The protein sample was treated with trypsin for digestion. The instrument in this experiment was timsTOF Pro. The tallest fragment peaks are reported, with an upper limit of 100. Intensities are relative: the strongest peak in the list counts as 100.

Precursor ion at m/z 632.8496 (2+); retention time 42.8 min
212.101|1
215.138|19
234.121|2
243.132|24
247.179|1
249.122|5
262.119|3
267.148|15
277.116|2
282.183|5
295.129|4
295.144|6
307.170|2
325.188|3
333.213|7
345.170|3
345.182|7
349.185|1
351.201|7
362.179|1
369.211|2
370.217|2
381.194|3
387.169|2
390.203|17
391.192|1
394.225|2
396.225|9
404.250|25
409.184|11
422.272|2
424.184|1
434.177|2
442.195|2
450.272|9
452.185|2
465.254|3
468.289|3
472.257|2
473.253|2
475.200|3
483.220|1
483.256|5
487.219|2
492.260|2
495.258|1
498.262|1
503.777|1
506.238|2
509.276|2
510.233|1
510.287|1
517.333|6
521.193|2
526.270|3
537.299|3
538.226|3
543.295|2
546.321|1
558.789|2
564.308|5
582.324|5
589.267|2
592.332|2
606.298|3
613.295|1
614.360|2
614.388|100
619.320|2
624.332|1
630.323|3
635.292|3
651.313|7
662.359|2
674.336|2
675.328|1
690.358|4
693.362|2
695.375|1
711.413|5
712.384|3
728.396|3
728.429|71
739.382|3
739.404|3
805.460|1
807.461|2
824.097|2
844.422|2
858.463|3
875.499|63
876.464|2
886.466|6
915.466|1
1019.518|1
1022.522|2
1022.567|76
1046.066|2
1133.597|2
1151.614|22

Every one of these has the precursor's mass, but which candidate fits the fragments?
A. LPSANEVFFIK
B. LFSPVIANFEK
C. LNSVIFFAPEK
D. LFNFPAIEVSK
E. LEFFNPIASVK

Best fit: E
b and y ions matched: 3 for A, 2 for B, 1 for C, 4 for D and 12 for E.

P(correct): 0.99
Peak assignments: y3 +SVK = 333.21, y4 +A = 404.25, y5 +I = 517.33, y6 +P = 614.39, y7 +N = 728.43, y8 +F = 875.50, y9 +F = 1022.57, y10 +E = 1151.61, b2 +LE = 243.13, b3 +F = 390.20, b5 +FN = 651.31, b9 = 1019.52, y10-H2O = 1133.60, b7-NH3 = 844.42, b8-NH3 = 915.47, a2 = 215.14, precursor-NH3²⁺ = 624.33, internal NP = 212.10, internal EF-CO = 249.12, internal FN = 262.12, internal FF-CO = 267.15, internal EF = 277.12, internal PIA = 282.18, internal FF = 295.14, internal NPI = 325.19, internal PIAS = 369.21, internal NPIA = 396.23, internal FFN = 409.18, internal EFF = 424.18, internal FNPI = 472.26, internal FFNP = 506.24, internal EFFN = 538.23